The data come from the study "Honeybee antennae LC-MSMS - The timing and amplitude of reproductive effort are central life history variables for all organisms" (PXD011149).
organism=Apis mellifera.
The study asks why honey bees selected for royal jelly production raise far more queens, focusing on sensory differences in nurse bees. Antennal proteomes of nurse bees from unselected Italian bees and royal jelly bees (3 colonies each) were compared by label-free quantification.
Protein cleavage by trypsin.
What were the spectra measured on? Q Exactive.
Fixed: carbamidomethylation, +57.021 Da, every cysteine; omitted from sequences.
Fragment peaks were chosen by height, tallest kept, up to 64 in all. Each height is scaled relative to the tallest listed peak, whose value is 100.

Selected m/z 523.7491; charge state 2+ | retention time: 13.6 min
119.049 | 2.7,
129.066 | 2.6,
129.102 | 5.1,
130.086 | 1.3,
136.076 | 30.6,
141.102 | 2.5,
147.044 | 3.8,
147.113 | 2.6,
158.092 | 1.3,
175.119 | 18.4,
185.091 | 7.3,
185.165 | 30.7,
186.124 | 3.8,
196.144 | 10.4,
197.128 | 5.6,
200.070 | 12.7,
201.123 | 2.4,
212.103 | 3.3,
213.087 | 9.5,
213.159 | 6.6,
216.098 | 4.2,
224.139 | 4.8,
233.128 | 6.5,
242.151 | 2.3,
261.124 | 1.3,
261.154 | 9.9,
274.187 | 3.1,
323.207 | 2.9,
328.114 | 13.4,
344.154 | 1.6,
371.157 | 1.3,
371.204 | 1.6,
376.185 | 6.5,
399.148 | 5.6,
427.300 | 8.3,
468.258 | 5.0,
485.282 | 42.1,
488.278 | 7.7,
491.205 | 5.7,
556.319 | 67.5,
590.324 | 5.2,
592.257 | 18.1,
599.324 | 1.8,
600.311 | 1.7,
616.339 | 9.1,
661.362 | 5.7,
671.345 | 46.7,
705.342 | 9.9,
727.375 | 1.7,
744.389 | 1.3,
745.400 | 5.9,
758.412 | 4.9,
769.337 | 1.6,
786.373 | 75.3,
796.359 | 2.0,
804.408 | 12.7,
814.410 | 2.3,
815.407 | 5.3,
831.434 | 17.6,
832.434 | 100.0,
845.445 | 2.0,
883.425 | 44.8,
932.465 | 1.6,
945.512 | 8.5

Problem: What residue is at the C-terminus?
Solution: The residue is arginine (R).

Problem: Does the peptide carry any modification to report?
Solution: No, none to report.

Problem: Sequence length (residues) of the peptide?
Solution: Residue count: 9.

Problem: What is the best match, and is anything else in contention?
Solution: YPDDAPNVR (secure)

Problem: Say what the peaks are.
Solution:
175.119: y1
274.187: y2
485.282: y4
556.319: y5
671.345: y6
786.373: y7
883.425: y8
261.124: b2
158.092: y1-NH3
371.204: y3-NH3
468.258: y4-NH3
233.128: a2
185.091: int PD-CO
212.103: int PN
213.087: int PD
328.114: int PDD
399.148: int PDDA
136.076: imm Y

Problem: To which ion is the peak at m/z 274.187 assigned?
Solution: Identity of m/z 274.187: y2 - the last 2 residues (VR), charge 1+.

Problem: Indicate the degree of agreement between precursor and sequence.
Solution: A theoretical m/z of 523.7487 puts the error at +0.7 ppm.

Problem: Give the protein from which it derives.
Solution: Ubiquitin-conjugating enzyme E2 variant 2 (409920, A0A7M7R6N8), residues 74 to 82.